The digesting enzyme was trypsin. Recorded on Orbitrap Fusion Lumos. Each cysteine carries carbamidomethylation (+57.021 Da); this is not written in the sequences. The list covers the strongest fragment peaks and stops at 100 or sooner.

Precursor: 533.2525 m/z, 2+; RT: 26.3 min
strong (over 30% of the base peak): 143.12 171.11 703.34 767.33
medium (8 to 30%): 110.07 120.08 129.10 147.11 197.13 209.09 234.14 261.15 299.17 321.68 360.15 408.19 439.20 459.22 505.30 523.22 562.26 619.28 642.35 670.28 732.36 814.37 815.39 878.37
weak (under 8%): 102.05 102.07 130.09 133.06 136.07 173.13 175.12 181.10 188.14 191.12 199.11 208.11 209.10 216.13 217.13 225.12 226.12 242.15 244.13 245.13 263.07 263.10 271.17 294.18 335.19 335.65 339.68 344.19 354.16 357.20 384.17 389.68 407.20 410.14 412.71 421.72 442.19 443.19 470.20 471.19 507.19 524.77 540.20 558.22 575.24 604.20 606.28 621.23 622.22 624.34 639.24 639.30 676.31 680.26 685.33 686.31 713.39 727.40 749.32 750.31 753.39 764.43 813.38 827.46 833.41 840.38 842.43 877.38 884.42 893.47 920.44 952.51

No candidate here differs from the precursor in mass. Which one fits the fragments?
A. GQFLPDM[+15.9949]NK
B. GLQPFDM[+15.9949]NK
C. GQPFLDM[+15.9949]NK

The answer is B. Matching b and y ions: 4 for A, 10 for B and 4 for C.

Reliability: 99%
What each peak is:
y1: 147.11
y2: 261.15
y3: 408.19
y4: 523.22
y5: 670.28
y5++: 335.65
y6: 767.33
y6++: 384.17
b2: 171.11
b3: 299.17
y1-H2O: 129.10
y1-NH3: 130.09
y2-NH3: 244.13
y3-CH4SO: 344.19
y4-CH4SO: 459.22
y5-CH4SO: 606.28
y6-CH4SO: 703.34
y6-H2O: 749.32
y6-NH3: 750.31
y7-H2O: 877.38
y7-NH3: 878.37
y7-H2O++: 439.20
a2: 143.12
a3: 271.17
int(PF-CO): 217.13
int(QP): 226.12
int(LQ): 242.15
int(PF): 245.13
int(DM[+15.9949]): 263.07
int(FD): 263.10
int(PFD): 360.15
int(FDM[+15.9949]): 410.14
int(PFDM[+15.9949]): 507.19
int(PFDM[+15.9949]N): 621.23
immonium F: 120.08